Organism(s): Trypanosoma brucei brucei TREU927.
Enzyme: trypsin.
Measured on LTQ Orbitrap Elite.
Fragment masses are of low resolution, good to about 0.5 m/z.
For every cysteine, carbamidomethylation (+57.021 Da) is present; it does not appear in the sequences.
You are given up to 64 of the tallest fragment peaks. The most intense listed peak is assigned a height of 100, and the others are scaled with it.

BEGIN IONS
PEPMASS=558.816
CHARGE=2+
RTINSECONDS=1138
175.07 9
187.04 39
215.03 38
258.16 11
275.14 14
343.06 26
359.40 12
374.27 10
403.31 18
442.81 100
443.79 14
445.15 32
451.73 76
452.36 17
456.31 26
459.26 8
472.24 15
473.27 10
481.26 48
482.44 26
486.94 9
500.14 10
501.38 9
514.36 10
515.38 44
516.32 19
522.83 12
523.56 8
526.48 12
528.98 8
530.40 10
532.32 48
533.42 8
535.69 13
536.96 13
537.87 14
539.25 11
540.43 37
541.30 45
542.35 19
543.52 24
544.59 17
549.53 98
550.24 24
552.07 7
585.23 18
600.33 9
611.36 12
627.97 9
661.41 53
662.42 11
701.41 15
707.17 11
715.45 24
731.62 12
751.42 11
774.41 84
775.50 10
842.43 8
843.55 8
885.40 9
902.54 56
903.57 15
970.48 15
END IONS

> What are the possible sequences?
TLQLESAVQK (prob. 0.99)

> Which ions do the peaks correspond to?
- a2+, 187.04
- b2+, 215.03
- y2+, 275.14
- b3+, 343.06
- y3+, 374.27
- y4+, 445.15
- y8++, 451.73
- b4+, 456.31
- y5+, 532.32
- y5+ isotope, 533.42
- prec-H2O++, 549.53
- b5+, 585.23
- y6+, 661.41
- y6+ isotope, 662.42
- y7+, 774.41
- y7+ isotope, 775.50
- b8+, 842.43
- y8-NH3+, 885.40
- y8+, 902.54
- y8+ isotope, 903.57
- b9+, 970.48

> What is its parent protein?
NUP-1 protein, putative (28H13.465, Q586V1), residues 3541 to 3550.